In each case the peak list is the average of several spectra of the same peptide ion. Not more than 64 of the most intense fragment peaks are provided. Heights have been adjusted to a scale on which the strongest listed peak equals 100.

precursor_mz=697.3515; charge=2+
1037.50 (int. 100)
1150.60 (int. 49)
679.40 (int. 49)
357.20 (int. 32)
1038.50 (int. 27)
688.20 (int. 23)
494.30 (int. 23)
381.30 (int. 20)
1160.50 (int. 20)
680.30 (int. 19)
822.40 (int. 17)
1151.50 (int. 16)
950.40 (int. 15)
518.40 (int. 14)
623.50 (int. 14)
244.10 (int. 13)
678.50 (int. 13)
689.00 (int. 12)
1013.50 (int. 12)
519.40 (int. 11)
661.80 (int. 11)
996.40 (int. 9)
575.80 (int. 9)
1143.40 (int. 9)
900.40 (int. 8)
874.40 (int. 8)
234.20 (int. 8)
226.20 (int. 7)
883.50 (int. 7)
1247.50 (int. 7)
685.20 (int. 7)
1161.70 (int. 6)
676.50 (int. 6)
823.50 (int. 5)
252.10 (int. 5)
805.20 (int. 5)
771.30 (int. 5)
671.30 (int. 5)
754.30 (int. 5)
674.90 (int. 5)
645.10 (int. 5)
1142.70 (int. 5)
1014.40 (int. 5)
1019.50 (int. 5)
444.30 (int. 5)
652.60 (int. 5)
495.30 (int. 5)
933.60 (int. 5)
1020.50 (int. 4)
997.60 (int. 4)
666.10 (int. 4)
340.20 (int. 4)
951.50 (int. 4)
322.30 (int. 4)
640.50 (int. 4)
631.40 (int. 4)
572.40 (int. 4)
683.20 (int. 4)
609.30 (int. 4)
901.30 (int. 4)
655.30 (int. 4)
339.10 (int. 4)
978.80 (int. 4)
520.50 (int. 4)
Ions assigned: [(234.20, "y2"), (381.30, "y3"), (494.30, "y4"), (623.50, "y5"), (822.40, "y7"), (950.40, "y8"), (1037.50, "y9"), (1150.60, "y10"), (575.80, "y10++"), (640.50, "y11++"), (244.10, "b2"), (357.20, "b3"), (444.30, "b4"), (572.40, "b5"), (771.30, "b7"), (900.40, "b8"), (1013.50, "b9"), (1160.50, "b10"), (1247.50, "b11"), (676.50, "y6-H2O"), (1019.50, "y9-H2O"), (226.20, "b2-H2O"), (339.10, "b3-H2O"), (340.20, "b3-NH3"), (683.20, "b6-NH3"), (754.30, "b7-NH3"), (883.50, "b8-NH3"), (996.40, "b9-NH3"), (688.20, "prec-H2O++"), (495.30, "y4 iso1"), (823.50, "y7 iso1"), (901.30, "b8 iso1"), (951.50, "y8 iso1"), (997.60, "b9-NH3 iso1"), (1014.40, "b9 iso1"), (1038.50, "y9 iso1"), (1151.50, "y10 iso1"), (1161.70, "b10 iso1")]
Proposed sequence: NEISQQAELFSK (very strong, 99%)
Mods: none
Elemental formula: C60H96N16O22
Share of listed intensity explained: 70%
Backbone bonds with an ion: 10 of 11
Protein: eIF-2-alpha kinase activator gcn1 (gcn1, Q10105)
Position in protein: 229-240
Stretches of unproven order: Q6-A7

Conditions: The biological material was derived from Schizosaccharomyces pombe. Fragmentation method: CID. Fragment tolerance: 0.5 m/z.